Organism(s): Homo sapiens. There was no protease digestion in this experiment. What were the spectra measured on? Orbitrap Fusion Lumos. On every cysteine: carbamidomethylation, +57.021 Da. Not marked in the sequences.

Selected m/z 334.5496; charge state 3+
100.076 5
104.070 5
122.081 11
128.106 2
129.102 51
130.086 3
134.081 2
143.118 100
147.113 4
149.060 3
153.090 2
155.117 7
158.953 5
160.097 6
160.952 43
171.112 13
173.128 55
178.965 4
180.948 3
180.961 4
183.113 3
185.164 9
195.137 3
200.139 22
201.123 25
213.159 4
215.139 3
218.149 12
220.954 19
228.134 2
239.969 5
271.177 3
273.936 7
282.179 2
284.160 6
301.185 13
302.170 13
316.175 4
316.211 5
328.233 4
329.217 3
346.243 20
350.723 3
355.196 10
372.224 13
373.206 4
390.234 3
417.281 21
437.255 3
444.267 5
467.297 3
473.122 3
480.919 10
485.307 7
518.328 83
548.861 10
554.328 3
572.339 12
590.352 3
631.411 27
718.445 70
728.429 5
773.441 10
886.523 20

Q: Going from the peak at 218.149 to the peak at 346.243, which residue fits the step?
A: Gap 128.094: lysine (K), residue mass 128.095.

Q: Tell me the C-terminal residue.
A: Lysine (K).

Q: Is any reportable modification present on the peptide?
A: No modification to report.

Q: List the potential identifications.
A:
1. AVLSITAKAK: 0.99

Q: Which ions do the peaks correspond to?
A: {"129.102": "y1-H2O+", "130.086": "y1-NH3+", "143.118": "a2+", "147.113": "y1+", "171.112": "b2+", "185.164": "internal VL-CO", "200.139": "y2-H2O+", "201.123": "y2-NH3+", "213.159": "internal VL", "215.139": "internal IT", "218.149": "y2+", "271.177": "internal AKA", "284.160": "internal SIT-H2O", "301.185": "internal TAK", "302.170": "internal SIT", "316.211": "y6++", "328.233": "y3-H2O+", "329.217": "y3-NH3+", "346.243": "y3+", "350.723": "y7-H2O++", "372.224": "internal TAKA", "373.206": "internal SITA", "417.281": "y4+", "518.328": "y5+", "631.411": "y6+", "718.445": "y7+"}